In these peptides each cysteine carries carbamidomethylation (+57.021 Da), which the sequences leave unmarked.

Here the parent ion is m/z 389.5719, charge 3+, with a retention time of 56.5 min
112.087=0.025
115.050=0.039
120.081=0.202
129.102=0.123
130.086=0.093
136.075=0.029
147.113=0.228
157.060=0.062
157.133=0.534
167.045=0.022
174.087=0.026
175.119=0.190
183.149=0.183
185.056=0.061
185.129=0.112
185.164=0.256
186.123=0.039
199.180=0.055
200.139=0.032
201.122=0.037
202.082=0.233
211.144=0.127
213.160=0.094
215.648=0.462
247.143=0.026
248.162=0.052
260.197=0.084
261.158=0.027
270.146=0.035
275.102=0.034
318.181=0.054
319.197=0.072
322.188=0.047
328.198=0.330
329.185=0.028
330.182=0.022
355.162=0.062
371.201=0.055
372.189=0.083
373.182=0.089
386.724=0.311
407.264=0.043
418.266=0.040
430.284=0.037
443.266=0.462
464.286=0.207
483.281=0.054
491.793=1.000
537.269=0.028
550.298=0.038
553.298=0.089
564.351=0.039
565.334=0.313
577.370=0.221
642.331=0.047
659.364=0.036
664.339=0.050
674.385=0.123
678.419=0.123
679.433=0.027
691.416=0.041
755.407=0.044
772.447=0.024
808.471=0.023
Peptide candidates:
* AIPLINDVRR 99%
Modifications: none
Theoretical neutral mass: 1165.6931 Da
Share of listed intensity explained: 53%
Observed mass: 1165.694 Da
Order taken from the database: A1-I2, N6-D7, V8-R9
Interpreted peaks:
175.119  y1+
430.284  y3+
215.648  y3++
659.364  y5+
330.182  y5++
772.447  y6+
386.724  y6++
443.266  y7++
491.793  y8++
328.198  y8+++
185.129  b2+
642.331  y5-NH3+
483.281  y8-NH3++
157.133  a2+
183.149  int. IP-CO
211.144  int. IP
371.201  int. DVR
553.298  int. PLIND
112.087  imm(R-NH3)
Another precursor seems to contribute: SNLGFLK (2+), giving y1+ 147.113, b2+ 202.082, y2+ 260.197, b4+ 372.189, y3+ 407.264, y4+ 464.286, y5+ 577.370, y6+ 691.416

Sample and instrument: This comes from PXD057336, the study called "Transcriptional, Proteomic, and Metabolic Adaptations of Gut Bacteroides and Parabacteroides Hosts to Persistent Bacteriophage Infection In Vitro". Digestion of the proteins employed trypsin. The mass spectrometer used was Orbitrap Exploris 480, with HCD as the fragmentation method.